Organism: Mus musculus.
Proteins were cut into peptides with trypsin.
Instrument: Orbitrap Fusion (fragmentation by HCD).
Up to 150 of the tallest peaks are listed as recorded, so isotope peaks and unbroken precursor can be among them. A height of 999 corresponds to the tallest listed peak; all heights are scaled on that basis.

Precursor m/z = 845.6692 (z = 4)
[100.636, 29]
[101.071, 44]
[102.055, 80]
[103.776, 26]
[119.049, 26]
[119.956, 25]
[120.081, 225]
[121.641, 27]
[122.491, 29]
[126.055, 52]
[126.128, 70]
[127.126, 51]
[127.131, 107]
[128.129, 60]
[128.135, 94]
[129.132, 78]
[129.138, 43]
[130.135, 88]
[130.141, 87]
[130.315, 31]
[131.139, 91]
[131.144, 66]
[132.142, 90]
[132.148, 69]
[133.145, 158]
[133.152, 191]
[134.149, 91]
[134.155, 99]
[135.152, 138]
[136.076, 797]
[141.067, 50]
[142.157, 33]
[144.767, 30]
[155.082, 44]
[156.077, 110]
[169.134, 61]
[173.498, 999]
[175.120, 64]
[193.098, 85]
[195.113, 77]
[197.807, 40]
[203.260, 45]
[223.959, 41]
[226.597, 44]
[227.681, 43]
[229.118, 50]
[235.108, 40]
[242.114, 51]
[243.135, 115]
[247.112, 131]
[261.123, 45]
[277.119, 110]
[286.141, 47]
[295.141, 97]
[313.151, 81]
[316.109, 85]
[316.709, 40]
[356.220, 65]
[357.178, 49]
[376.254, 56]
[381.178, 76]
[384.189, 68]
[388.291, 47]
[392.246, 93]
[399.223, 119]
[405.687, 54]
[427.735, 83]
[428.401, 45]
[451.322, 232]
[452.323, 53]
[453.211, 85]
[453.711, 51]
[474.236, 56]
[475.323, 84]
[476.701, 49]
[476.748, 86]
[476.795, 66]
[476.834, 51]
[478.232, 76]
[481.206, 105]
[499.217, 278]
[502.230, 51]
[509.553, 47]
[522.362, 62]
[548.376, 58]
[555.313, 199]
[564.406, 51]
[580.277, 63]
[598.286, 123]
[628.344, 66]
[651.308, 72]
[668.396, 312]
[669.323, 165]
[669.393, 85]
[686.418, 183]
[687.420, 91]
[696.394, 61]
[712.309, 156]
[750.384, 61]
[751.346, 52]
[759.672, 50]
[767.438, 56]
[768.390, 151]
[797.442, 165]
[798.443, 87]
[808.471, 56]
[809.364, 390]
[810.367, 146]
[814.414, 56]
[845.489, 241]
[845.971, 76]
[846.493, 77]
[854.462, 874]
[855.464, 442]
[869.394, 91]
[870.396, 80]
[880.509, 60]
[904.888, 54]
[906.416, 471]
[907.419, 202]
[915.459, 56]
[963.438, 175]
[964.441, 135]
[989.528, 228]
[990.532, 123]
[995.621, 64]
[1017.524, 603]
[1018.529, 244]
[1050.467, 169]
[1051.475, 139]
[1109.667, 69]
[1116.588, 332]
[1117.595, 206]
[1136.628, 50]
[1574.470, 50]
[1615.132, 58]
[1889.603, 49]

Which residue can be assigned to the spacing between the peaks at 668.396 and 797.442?
The distance between the peaks is 129.046, which fits the residue mass of glutamate (E), 129.043.

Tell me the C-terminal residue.
Histidine, H.

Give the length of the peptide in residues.
It has 29 residues.

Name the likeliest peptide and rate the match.
[+304.2071]-SYIEGYVPSQADVAVFEAVSGPPPADLC[+57.0215]H
Reliability: near certain

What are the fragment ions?
y1 at 156.077, y2 at 316.109, y6 at 712.309, y7 at 809.364, y8 at 906.416, y9 at 963.438, y10 at 1050.467, b1 at 392.246, b2 at 555.313, b3 at 668.396, b4 at 797.442, b5 at 854.462, b6 at 1017.524, b7 at 1116.588, a6 at 989.528, int. GP at 155.082, int. PP at 195.113, int. DL at 229.118, int. SGP at 242.114, int. IE at 243.135, int. FE at 277.119, int. ADV at 286.141, int. PSQ-H2O at 295.141, int. PSQ at 313.151, int. ADVA at 357.178, int. PPAD at 381.178, int. PSQA at 384.189, int. PPPAD at 478.232, int. PSQAD at 499.217, int. PSQADV at 598.286, Imm-Q at 101.071, Imm-E at 102.055, Imm-F at 120.081, Imm-Y at 136.076, reporter ion at 126.128, reporter ion at 127.126, reporter ion at 127.131, reporter ion at 128.129, reporter ion at 128.135, reporter ion at 129.132, reporter ion at 129.138, reporter ion at 130.135, reporter ion at 130.141, reporter ion at 131.139, reporter ion at 131.144, reporter ion at 132.142, reporter ion at 132.148, reporter ion at 133.145, reporter ion at 133.152, reporter ion at 134.149, reporter ion at 134.155, reporter ion at 135.152, b4 iso1 at 798.443, y7 iso1 at 810.367, b5 iso1 at 855.464, y8 iso1 at 907.419, y9 iso1 at 964.441, a6 iso1 at 990.532, b6 iso1 at 1018.529, y10 iso1 at 1051.475, b7 iso1 at 1117.595

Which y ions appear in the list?
y1, y2, y6, y7, y8, y9 and y10.

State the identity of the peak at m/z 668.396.
The ion b3 gives the peak at m/z 668.396; it corresponds to the first 3 residues (SYI), charge 1+.

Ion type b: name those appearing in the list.
b1, b2, b3, b4, b5, b6 and b7.